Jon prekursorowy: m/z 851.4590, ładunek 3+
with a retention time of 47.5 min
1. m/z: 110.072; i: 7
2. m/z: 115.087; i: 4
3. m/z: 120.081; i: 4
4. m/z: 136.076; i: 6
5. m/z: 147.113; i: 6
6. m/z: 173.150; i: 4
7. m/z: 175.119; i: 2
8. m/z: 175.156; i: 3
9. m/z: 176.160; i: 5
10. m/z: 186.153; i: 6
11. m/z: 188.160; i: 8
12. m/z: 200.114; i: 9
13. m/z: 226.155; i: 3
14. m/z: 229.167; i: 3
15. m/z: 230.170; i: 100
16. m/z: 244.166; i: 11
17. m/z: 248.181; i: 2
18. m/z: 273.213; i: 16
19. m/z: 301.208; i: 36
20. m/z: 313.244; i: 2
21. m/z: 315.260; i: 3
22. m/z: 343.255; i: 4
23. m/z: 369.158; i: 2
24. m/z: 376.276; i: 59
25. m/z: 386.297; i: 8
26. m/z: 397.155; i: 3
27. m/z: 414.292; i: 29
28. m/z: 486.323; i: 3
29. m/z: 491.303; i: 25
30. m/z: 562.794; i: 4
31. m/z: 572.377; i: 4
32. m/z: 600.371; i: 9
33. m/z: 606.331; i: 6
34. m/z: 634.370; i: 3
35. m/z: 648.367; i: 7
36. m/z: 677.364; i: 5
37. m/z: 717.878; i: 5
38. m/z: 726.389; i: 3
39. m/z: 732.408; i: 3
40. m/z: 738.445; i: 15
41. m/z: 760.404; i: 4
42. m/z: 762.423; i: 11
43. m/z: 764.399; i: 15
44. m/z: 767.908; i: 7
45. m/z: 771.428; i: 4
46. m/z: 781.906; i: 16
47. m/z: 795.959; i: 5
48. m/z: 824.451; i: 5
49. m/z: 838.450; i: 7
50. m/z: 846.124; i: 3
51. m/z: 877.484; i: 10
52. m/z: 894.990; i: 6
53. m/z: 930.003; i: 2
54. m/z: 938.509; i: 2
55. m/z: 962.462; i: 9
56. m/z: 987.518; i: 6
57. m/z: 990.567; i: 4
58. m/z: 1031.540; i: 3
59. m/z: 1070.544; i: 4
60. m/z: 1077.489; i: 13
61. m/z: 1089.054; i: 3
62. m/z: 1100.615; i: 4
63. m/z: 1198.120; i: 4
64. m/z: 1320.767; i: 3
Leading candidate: [+229.1629]-ALWC[+57.0215]SDDK[+229.1629]QILSADDK[+229.1629]
Estimated probability: 99%
Elemental formula: C103[13C]12H185N24[15N]3O35S
Mass error: -0.4 ppm
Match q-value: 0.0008
Neutral mass: 2551.355 Da
Residues whose order the peaks leave open: S5-D6
Ion assignments:
mz,ion
230.170,tag ion
273.213,a1
301.208,b1
376.276,y1
386.297,a2
414.292,b2
486.323,internal K[+229.1629]Q
491.303,y2
572.377,a3
600.371,b3
606.331,y3
677.364,y4
717.878,b8(2+)
732.408,a4
738.445,y9(2+)
760.404,b4
764.399,y5
781.906,b9(2+)
795.959,y10(2+)
838.450,b10(2+)
877.484,y6
894.990,b11(2+)
938.509,b12(2+)
962.462,b6
990.567,y7
1031.540,b14(2+)
1077.489,b7
1089.054,b15(2+)
1100.615,y8-18

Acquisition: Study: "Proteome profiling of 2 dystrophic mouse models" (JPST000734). The sample analysed here came from Mus musculus. Conditions of this sample: strain: C57BL/6 background; material: tibialis anterior muscle; health: mixed: healthy and Duchenne muscular dystrophy models; multiplexed genotypes: wild type, mdx, mdx52 (3 mice each); fraction: IEF fraction 28. Protease for the digest: trypsin. MS instrument: Q Exactive | fragmentation: HCD.